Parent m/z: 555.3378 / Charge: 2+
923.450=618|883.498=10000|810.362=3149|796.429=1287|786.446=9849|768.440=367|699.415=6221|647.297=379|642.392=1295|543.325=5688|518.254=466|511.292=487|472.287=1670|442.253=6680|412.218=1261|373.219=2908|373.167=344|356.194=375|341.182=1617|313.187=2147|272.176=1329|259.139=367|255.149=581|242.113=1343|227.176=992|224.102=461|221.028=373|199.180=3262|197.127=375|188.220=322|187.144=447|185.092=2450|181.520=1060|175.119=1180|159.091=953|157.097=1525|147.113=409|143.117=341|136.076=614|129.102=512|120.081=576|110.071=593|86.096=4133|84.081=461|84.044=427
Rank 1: LLPSGVAVPTR
ID confidence: almost certain
Mods: none
Elemental formula: C50H88N14O14
Theoretical neutral mass: 1108.6604 Da
Matched intensity: 81%
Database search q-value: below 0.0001
Protein: PLU-1 family protein (TGME49_253750, S8F7G4)
Peak annotations: [(175.12, "y1+"), (373.22, "y3+"), (472.29, "y4+"), (543.33, "y5+"), (642.39, "y6+"), (699.42, "y7+"), (786.45, "y8+"), (883.50, "y9+"), (442.25, "y9++"), (227.18, "b2+"), (259.14, "y2-NH3+"), (356.19, "y3-NH3+"), (313.19, "y6-NH3++"), (768.44, "y8-H2O+"), (199.18, "a2+"), (129.10, "internal-GV-CO"), (157.10, "internal-GV"), (185.09, "internal-PS"), (197.13, "internal-VP"), (224.10, "internal-PSG-H2O"), (242.11, "internal-PSG"), (341.18, "internal-PSGV"), (412.22, "internal-PSGVA"), (86.10, "imm(L/I)")]

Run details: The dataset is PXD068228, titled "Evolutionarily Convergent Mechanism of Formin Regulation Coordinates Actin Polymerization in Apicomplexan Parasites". Biological source: Toxoplasma gondii ME49. Sample conditions: strain: ME49; extract: in-gel tryptic digest. Digest: trypsin. Instrument = Orbitrap Eclipse.